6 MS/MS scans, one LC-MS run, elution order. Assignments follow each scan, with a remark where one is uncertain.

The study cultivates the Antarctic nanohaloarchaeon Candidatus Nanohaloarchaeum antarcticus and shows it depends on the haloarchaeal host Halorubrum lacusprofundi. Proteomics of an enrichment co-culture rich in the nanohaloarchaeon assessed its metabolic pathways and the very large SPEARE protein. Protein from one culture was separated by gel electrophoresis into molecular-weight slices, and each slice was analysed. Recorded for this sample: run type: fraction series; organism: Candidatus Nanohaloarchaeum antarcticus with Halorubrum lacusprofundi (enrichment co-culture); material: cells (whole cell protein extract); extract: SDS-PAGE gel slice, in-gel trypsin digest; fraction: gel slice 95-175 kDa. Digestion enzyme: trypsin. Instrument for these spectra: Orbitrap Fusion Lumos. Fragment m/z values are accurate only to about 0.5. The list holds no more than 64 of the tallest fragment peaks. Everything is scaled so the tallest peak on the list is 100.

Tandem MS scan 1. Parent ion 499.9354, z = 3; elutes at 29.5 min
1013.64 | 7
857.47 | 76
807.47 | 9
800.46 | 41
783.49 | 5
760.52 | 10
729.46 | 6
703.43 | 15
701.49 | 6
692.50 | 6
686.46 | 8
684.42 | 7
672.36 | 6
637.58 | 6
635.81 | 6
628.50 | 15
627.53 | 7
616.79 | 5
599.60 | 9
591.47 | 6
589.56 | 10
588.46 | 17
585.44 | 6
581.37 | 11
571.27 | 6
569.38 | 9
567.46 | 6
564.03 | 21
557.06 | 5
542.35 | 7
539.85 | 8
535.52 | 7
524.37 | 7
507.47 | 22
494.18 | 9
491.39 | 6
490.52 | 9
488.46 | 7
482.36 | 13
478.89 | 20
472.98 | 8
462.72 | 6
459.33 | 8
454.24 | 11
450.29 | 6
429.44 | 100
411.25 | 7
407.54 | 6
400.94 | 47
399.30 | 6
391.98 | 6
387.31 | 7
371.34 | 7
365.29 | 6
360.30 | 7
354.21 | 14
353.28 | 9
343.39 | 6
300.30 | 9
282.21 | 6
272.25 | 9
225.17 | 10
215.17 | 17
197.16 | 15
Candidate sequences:
* EIE[Carbamidomethyl]IGVPDEVGRK [toss-up]
* [Carbamidomethyl]-EIEIGVPDEVGRK [long shot]
* E[Carbamidomethyl]IEIGVPDEVGRK [long shot]
These differ only in where the modification sits.
Observed mass: 1496.784 Da
Assignments (best match):
360.30	y3
459.33	y4
588.46	y5
703.43	y6
800.46	y7
400.94	y7^2
450.29	y8^2
478.89	y9^2
535.52	y10^2
628.50	y11^2
429.44	b3
542.35	b4
599.60	b5
686.46	y6-17
225.17	b2-18
411.25	b3-18
524.37	b4-18
581.37	b5-18
215.17	a2 or b3^2
494.18	parent-18^3

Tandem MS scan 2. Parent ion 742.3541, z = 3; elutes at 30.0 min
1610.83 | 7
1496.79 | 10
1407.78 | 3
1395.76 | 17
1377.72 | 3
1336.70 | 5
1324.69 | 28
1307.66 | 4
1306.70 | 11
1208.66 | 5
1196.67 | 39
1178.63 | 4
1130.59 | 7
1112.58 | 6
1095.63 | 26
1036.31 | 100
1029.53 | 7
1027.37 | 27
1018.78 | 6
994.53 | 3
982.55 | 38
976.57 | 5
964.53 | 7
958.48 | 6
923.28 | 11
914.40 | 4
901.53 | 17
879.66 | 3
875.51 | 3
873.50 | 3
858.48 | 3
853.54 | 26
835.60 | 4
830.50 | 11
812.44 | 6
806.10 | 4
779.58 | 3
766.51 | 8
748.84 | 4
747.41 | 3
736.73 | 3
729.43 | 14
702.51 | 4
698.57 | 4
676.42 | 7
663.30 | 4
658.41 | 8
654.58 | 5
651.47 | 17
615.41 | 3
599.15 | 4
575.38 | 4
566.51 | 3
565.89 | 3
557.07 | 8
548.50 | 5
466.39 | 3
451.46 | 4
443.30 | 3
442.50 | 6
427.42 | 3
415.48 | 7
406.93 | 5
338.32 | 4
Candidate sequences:
* S[Dehydrated]PVDSFNTAQTLESDGQKYR [toss-up]
* SPVDS[Dehydrated]FNTAQTLESDGQKYR [long shot]
* SPVD[Dehydrated]SFNTAQTLESDGQKYR [long shot]
These differ only in where the modification sits.
Observed mass: 2224.040 Da
Assignments (best match):
338.32	y2
466.39	y3
651.47	y5
766.51	y6
853.54	y7
427.42	y7^2
982.55	y8
1095.63	y9
548.50	y9^2
1196.67	y10
1324.69	y11
1395.76	y12
698.57	y12^2
1496.79	y13
1610.83	y14
806.10	y14^2
879.66	y15^2
923.28	y16^2
615.41	b6
729.43	b7
830.50	b8
901.53	b9
1029.53	b10
1130.59	b11
565.89	b11^2
964.53	y8-18
1178.63	y10-18
1306.70	y11-18
1377.72	y12-18
812.44	b8-18
1112.58	b11-18
557.07	b11-18^2
873.50	a9

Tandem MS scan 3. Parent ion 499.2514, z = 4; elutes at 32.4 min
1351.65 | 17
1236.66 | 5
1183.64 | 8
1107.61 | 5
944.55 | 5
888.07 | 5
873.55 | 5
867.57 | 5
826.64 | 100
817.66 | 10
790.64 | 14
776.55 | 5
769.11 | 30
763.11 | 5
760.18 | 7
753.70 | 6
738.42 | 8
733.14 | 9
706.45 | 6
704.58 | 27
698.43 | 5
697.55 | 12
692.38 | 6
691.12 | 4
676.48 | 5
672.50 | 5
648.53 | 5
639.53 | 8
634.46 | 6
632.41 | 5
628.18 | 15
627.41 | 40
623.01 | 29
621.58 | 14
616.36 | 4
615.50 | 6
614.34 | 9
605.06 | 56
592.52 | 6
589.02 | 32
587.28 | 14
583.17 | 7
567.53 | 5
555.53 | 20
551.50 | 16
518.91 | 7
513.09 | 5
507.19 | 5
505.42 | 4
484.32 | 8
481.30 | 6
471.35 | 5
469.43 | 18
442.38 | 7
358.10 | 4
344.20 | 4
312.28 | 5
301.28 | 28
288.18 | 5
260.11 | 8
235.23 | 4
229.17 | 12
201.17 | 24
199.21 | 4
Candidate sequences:
* IDLDEYAHRFTYPAPGK via the M+1 peak [near certain]
Formula: C92H133N23O27; Calculated monoisotopic mass: 1991.9741 Da; Bonds covered: 11 of 16; Observed mass: 1992.976 Da (M+1 peak); Stretches of unproven order: R9-T11, P13-A14, P15-K17
Assignments:
301.28	y3
469.43	y5
235.23	y5^2
632.41	y6
518.91	y9^2
587.28	y10^2
623.01	y11^2
704.58	y12^2
769.11	y13^2
826.64	y14^2
551.50	y14^3
589.02	y15^3
627.41	y16^3
229.17	b2
763.11	b12^2
817.66	y14-18^2
201.17	a2

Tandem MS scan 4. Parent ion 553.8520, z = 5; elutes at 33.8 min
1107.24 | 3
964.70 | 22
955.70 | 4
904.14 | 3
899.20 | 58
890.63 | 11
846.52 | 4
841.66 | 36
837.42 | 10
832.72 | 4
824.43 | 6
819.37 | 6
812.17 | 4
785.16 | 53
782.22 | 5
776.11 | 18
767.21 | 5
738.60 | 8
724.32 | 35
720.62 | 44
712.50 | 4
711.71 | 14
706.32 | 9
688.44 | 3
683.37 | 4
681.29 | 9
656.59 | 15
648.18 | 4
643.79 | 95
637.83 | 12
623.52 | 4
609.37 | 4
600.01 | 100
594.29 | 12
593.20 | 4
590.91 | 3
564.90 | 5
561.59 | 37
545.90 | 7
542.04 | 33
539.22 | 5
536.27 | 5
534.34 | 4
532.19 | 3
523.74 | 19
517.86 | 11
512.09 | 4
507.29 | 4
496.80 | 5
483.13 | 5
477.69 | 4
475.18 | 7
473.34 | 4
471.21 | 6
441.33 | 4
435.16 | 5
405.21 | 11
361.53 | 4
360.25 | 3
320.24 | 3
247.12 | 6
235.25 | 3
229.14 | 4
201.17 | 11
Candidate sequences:
* TGMDFGDIMDLEQNDKRDELHER via the M+1 peak [near certain]
Formula: C113H178N34O43S2; Calculated monoisotopic mass: 2763.2228 Da; Bonds covered: 12 of 22; Observed mass: 2764.224 Da (M+1 peak); Stretches of unproven order: T1-D4, Q13-D15, K16-D18, E19-L20, H21-R23
Assignments:
441.33	y3
683.37	y5
542.04	y8^2
720.62	y11^2
785.16	y12^2
523.74	y12^3
841.66	y13^2
561.59	y13^3
899.20	y14^2
600.01	y14^3
964.70	y15^2
643.79	y15^3
681.29	y16^3
1107.24	y18^2
738.60	y18^3
405.21	b4
609.37	b6
724.32	b7
837.42	b8
536.27	y4-18
534.34	b5-18
706.32	b7-18
819.37	b8-18
656.59	y10^2 or b17^3
711.71	y11-18^2 or y11-17^2

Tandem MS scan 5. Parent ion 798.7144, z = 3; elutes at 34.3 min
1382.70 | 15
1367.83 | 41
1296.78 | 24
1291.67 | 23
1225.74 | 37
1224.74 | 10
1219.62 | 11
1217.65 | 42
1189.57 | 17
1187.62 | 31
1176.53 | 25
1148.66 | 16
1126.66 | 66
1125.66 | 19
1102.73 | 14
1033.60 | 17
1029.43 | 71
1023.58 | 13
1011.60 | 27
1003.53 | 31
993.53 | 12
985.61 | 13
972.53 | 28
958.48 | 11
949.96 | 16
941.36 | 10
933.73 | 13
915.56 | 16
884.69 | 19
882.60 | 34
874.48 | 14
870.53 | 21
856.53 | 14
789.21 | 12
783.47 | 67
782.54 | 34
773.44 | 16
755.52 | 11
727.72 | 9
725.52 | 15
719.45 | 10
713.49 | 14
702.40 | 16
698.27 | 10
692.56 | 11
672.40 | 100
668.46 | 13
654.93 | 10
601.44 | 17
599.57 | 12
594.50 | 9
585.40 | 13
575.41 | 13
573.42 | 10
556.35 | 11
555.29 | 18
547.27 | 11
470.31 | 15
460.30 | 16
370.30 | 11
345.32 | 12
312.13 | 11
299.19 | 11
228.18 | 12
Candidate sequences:
* APLVGYTATEVDFGGDQPDDVAR via the M+1 peak [near certain]
Formula: C104H157N27O38; Calculated monoisotopic mass: 2392.1183 Da; Bonds covered: 14 of 22; Observed mass: 2393.121 Da (M+1 peak); Stretches of unproven order: A1-Y6, D16-Q17, V21-R23
Assignments:
345.32	y3
460.30	y4
575.41	y5
672.40	y6
915.56	y8
972.53	y9
1029.43	y10
1176.53	y11
1291.67	y12
601.44	b6
702.40	b7
773.44	b8
874.48	b9
1003.53	b10
1102.73	b11
1217.65	b12
228.18	y2-18
755.52	b8-18
856.53	b9-18
985.61	b10-18
958.48	b19-18^2
573.42	a6

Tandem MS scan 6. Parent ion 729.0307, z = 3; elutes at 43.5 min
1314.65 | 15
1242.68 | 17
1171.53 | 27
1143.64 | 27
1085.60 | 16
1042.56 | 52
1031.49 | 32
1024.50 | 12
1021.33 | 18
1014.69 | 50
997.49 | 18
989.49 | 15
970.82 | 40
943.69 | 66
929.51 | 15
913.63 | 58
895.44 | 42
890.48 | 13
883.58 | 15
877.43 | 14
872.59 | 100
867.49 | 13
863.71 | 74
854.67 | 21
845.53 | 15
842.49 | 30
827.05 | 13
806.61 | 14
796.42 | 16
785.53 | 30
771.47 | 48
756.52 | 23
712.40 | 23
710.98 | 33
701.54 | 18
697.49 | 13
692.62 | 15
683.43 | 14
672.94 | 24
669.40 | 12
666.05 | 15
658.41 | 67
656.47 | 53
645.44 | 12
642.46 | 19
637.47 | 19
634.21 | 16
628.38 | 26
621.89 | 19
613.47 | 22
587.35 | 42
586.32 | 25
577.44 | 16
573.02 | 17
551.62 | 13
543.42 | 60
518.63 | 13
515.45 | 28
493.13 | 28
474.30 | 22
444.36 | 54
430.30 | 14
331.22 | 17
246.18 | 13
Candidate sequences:
* SGTDVNEAVFEAASELVIVGR and a sodium ion in place of a proton (+21.982 Da), position not fixed by the fragments [very likely]
Observed mass: 2184.070 Da
Assignments:
331.22	y3
444.36	y4
543.42	y5
656.47	y6
785.53	y7
872.59	y8
943.69	y9
1014.69	y10
1143.64	y11
806.61	y15^2
863.71	y16^2
970.82	y18^2
1021.33	y19^2
246.18	b3
796.42	b8
895.44	b9
1042.56	b10
1171.53	b11
586.32	b11^2
1242.68	b12
621.89	b12^2
877.43	b9-18
1024.50	b10-18
577.44	b11-18^2
756.52	b15-18^2